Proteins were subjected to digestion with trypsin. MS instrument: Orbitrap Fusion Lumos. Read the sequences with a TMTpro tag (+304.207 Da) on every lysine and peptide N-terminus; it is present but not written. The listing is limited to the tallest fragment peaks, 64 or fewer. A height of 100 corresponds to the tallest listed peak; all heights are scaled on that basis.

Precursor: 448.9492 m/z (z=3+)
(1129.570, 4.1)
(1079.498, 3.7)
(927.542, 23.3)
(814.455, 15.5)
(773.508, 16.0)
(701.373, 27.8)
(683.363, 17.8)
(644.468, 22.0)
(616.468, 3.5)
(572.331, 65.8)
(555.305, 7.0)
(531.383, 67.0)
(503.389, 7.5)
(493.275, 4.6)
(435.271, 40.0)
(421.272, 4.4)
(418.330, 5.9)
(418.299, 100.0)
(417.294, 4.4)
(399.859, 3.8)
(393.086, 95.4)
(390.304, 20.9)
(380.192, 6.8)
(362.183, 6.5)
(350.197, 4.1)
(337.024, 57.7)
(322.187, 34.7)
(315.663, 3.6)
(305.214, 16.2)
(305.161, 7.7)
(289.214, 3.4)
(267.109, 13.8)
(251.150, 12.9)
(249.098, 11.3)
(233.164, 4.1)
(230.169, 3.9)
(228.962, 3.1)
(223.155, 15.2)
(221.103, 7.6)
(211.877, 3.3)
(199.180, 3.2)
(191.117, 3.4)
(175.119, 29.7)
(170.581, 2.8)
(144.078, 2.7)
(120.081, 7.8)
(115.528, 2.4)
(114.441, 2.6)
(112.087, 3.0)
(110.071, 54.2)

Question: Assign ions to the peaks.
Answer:
175.119	y1 +R
322.187	y2 +F
435.271	y3 +I
572.331	y4 +H
701.373	y5 +E
814.455	y6 +L
927.542	y7 +L
418.299	b1 +I
531.383	b2 +L
644.468	b3 +L
773.508	b4 +E
305.161	y2-NH3
555.305	y4-NH3
683.363	y5-H2O
390.304	a1
503.389	a2
616.468	a3
223.155	internal-HI-CO
249.098	internal-EH-H2O
251.150	internal-HI
267.109	internal-EH
362.183	internal-LEH-H2O
380.192	internal-LEH
493.275	internal-LLEH
110.071	imm H
112.087	imm R-NH3
120.081	imm F
305.214	whole tag

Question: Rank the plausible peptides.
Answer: {"ILLEHIFR": 0.99}

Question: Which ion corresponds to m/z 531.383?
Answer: The peak at m/z 531.383 is b2: the first 2 residues (IL), charge 1+.

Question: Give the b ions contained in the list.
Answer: b1, b2, b3 and b4.

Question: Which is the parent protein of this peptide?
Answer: Raftlin (Rftn1, Q6A0D4), residues 95 to 102.